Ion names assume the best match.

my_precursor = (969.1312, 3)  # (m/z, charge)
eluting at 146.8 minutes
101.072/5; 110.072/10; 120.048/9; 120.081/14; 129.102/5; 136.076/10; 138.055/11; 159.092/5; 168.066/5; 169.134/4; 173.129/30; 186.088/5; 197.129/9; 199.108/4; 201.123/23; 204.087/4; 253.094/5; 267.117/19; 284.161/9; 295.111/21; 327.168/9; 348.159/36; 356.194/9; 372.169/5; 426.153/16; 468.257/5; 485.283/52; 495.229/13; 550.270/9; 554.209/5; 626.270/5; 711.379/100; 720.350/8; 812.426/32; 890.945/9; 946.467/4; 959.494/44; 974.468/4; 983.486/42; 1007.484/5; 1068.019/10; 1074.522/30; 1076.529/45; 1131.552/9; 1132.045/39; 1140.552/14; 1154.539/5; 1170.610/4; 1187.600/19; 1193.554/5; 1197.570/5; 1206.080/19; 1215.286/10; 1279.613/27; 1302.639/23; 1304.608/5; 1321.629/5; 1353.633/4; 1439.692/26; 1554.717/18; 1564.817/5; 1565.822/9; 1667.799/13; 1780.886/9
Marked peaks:
y5+ 485.283
y7+ +PE 711.379
y7++ 356.194
y8+ +T 812.426
y9+ +F 959.494
y10+ +D 1074.522
y11+ +L 1187.600
y12+ +D 1302.639
y13+ +H 1439.692
y13++ 720.350
y14+ +D 1554.717
y15+ +L 1667.799
y16+ +L 1780.886
y16++ 890.945
y18++ +GQ 983.486
y19++ +W 1076.529
y20++ +Q 1140.552
y21++ +M 1206.080
y22++ +F 1279.613
b2+ +SL 201.123
b3+ +M[+15.9949] 348.159
b4+ +F 495.229
b5+ +M 626.270
y5-NH3+ 468.257
y17-NH3++ 946.467
y19-NH3++ 1068.019
y20-H2O++ 1131.552
y20-NH3++ 1132.045
y21-NH3++ 1197.570
b3-CH4SO+ 284.161
a2+ 173.129
internal-GQ 186.088
internal-TP 199.108
internal-DH 253.094
internal-M[+15.9949]F-CO 267.117
internal-M[+15.9949]F 295.111
internal-QWG 372.169
internal-M[+15.9949]FM 426.153
internal-M[+15.9949]FMQ 554.209
Imm-Q 101.072
Imm-H 110.072
Imm-F 120.081
Imm-W 159.092
First choice: SLM[+15.9949]FMQWGQLLDHDLDFTPEPAARA
Probability: 0.99
PTMs: oxidation on M3; Calculated mass: 2904.3575 Da; Precursor mass error: +4.9 ppm; Explained intensity: 86%; Protein match: Myeloperoxidase (MPO, P05164); Protein positions: 249-273; Precursor neutral mass: 2904.372 Da

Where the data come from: Species: Homo sapiens. The sample: material: stimulated saliva; extract: LysC and trypsin digest; method: nano-LC C18 reversed phase, Q Exactive HF, top12 DDA HCD. Fragmented using HCD.